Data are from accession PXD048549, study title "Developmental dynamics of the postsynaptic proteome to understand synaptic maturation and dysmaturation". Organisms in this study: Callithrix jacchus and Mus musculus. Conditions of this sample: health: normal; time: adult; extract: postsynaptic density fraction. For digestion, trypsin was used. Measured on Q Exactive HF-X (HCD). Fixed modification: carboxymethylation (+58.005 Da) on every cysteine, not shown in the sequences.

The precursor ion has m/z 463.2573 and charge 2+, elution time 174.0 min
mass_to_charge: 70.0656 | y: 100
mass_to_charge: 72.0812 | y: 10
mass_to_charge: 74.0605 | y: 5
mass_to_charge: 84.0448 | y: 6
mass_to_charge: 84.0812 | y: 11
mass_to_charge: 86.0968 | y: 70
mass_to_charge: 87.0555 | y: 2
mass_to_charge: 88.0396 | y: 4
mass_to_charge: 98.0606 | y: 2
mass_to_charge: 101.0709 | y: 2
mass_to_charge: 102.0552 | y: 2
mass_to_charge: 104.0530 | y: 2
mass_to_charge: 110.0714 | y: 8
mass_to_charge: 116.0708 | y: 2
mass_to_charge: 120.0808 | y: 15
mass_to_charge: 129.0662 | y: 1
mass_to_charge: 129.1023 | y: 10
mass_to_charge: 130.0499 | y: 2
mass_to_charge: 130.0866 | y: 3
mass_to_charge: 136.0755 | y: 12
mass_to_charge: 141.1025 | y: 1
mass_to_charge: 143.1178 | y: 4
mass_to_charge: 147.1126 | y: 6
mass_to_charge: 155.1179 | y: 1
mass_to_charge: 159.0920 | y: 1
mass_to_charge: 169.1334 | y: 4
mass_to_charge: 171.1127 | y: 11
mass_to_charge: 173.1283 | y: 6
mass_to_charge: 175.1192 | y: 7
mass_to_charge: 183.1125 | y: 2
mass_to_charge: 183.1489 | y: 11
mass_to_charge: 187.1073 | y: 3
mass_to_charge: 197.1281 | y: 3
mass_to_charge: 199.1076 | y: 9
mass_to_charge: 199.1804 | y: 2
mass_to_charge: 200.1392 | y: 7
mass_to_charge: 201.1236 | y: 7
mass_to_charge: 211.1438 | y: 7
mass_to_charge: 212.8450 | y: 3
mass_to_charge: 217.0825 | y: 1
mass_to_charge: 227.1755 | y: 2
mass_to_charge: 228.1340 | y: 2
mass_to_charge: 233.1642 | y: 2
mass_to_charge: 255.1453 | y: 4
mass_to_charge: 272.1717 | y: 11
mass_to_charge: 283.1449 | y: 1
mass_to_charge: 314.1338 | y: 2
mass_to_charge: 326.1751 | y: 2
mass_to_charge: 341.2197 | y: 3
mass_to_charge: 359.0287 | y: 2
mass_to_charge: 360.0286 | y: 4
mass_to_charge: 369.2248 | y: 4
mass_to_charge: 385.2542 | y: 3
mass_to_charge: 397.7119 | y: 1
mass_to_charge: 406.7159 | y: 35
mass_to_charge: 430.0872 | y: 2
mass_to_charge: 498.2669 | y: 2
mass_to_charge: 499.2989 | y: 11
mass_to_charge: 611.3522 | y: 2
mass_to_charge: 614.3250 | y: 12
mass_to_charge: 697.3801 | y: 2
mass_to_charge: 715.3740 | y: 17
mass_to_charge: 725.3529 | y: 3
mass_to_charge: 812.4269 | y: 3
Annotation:
70.0656,immonium P
74.0605,immonium T
86.0968,immonium L/I
87.0555,immonium N
88.0396,immonium D
171.1127,internal-PT-CO
175.1192,y1
183.1489,a2
199.1076,internal-PT
200.1392,internal-NL-CO
211.1438,b2
217.0825,internal-TD
228.1340,internal-NL
255.1453,y2-NH3
272.1717,y2
314.1338,internal-PTD
385.2542,y3
397.7119,y7-H2O++
406.7159,y7++
499.2989,y4
614.3250,y5
715.3740,y6
812.4269,y7
Assignment: LPTDNLPR, 99%
Formula: C40H68N12O13
Calculated mass: 924.5029 Da
Intensity explained: 68%
Cleavages seen: 7 of 7
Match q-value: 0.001
Order not fixed by the main ion series: none